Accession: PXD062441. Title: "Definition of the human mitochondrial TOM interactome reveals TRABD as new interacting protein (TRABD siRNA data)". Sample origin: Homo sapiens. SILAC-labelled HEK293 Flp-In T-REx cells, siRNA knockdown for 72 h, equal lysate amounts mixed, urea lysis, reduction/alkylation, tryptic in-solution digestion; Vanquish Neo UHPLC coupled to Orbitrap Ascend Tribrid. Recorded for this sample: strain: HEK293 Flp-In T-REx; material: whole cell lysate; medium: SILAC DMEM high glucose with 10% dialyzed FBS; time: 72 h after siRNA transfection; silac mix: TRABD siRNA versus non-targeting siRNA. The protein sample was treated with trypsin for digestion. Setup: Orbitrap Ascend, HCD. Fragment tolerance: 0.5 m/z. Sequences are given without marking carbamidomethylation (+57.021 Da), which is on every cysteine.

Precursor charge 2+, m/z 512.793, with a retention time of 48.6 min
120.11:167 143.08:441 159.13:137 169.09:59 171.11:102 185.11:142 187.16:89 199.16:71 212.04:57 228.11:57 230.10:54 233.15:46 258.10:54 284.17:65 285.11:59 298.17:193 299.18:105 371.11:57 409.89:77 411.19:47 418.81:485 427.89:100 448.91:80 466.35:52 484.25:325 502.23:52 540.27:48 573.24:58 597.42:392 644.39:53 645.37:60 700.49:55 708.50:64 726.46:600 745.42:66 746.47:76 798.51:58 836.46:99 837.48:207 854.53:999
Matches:
- AVQELWLR[Label:13C(6)15N(4)], almost certain, 99%
Modified residues: a heavy SILAC label on R8
Explained intensity: 75%
Cleavages seen: 6 of 7
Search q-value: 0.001
Protein match: Enoyl-CoA delta isomerase 1, mitochondrial (ECI1, P42126)
Organism: Homo sapiens
Precursor neutral mass: 1023.571 Da
Order not shown by the fragments: A1-V2
Annotation: 185.11 (y(1)), 298.17 (y(2)), 484.25 (y(3)), 597.42 (y(4)), 726.46 (y(5)), 854.53 (y(6)), 427.89 (y(6)^2), 171.11 (b(2)), 299.18 (b(3)), 466.35 (y(3)-H2O), 708.50 (y(5)-H2O), 836.46 (y(6)-H2O), 837.48 (y(6)-NH3), 418.81 (y(6)-H2O^2), 411.19 (b(4)-NH3), 143.08 (a(2)), 159.13 (W immonium)